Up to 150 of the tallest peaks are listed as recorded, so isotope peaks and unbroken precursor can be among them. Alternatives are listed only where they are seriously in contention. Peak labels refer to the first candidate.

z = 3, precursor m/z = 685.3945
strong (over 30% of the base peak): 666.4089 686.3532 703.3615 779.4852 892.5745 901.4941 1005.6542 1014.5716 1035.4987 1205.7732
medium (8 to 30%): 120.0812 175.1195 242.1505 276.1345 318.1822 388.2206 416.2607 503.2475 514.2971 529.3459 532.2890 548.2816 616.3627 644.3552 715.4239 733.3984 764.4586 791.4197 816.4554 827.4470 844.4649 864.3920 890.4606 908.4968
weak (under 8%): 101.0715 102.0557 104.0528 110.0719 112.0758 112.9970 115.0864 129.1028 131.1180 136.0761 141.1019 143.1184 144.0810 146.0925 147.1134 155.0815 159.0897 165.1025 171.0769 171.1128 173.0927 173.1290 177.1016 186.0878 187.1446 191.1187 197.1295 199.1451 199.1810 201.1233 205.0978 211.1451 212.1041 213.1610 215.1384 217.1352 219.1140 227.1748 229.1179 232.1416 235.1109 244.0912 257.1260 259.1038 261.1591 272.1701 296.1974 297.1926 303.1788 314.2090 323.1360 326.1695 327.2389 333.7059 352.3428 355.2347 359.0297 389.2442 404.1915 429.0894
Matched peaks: 175.1195 y1+ | 303.1788 y2+ | 416.2607 y3+ | 529.3459 y4+ | 666.4089 y5+ | 333.7059 y5++ | 779.4852 y6+ | 892.5745 y7+ | 1005.6542 y8+ | 1205.7732 y10+ | 171.1128 b2+ | 318.1822 b3+ | 143.1184 a2+ | 173.1290 int(SL-CO) | 199.1810 int(LL-CO) | 201.1233 int(SL) | 227.1748 int(LL) | 242.1505 int(LQ) | 257.1260 int(QQ) | 276.1345 int(FQ) | 296.1974 int(SLL-H2O) | 314.2090 int(SLL) | 355.2347 int(ILQ) | 404.1915 int(FQQ) | 101.0715 imm(Q) | 104.0528 imm(M) | 110.0719 imm(H) | 120.0812 imm(F)
Putative IDs:
* AVFQQQM[Oxidation]SLLLLHILQR [very strong, 99%]
Modified residues: oxidation on M7; Error: +5.4 ppm; From protein: Putative transmembrane protein (BN1205_034140, V4Z9L9); Position in protein: 496-512; Species: Toxoplasma gondii; Observed mass: 2053.162 Da

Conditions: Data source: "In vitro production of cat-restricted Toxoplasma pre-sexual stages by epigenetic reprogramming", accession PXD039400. Organisms in this study: Homo sapiens and Toxoplasma gondii RH. Sample details: strain: RH AP2XII-1 mAID / AP2XI-2 mAID; material: infected human foreskin fibroblast cells; genotype: AP2XII-1 and AP2XI-2 conditional double knockdown (auxin-inducible degron); treatment: indole-3-acetic acid (AP2 depletion); time: 48 h; medium: DMEM with 10% fetal bovine serum. Proteins were subjected to digestion with trypsin. The mass spectrometer used for acquisition was Q Exactive HF.